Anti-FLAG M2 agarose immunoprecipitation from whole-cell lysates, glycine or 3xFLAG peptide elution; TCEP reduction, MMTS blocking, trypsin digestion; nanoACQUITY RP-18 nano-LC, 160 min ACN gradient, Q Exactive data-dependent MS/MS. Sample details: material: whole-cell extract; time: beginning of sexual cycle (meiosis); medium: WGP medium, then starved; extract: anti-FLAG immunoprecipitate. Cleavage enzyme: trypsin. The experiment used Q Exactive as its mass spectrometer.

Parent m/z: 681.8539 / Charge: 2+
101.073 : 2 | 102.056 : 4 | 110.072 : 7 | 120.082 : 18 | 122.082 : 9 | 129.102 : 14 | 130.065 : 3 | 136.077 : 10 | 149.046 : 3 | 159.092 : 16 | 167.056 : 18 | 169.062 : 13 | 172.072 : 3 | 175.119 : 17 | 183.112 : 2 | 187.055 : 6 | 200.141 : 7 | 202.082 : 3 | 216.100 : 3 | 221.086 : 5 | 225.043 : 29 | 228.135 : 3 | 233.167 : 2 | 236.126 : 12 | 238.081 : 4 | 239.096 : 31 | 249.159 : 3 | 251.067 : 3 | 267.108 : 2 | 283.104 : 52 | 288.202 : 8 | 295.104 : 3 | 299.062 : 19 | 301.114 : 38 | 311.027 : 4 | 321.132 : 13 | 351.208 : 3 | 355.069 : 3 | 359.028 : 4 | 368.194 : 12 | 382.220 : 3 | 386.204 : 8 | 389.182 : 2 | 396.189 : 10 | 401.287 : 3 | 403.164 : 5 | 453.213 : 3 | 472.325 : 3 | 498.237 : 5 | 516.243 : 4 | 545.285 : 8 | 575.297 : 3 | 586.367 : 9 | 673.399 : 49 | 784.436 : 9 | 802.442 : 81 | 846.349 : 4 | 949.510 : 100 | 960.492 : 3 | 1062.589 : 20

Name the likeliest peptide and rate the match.
EGNLFESNAILR, 99%

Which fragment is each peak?
mz,ion
102.056,a1
120.082,F immonium
169.062,b2-H2O
172.072,internal GN
175.119,y1
200.141,internal NL-CO
202.082,internal SN
228.135,internal NL
283.104,b3-H2O
288.202,y2
301.114,b3
386.204,internal SNAI
396.189,b4-H2O
401.287,y3
472.325,y4
586.367,y5
673.399,y6
784.436,y7-H2O
802.442,y7
949.510,y8
1062.589,y9

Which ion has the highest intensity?
The ion y8 gives the peak at m/z 949.510; it corresponds to the last 8 residues (FESNAILR), charge 1+.

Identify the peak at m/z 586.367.
m/z 586.367, ion y5, the last 5 residues (NAILR), charge 1+.

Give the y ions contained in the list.
y1, y2, y3, y4, y5, y6, y7, y8 and y9.

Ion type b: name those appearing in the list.
b3.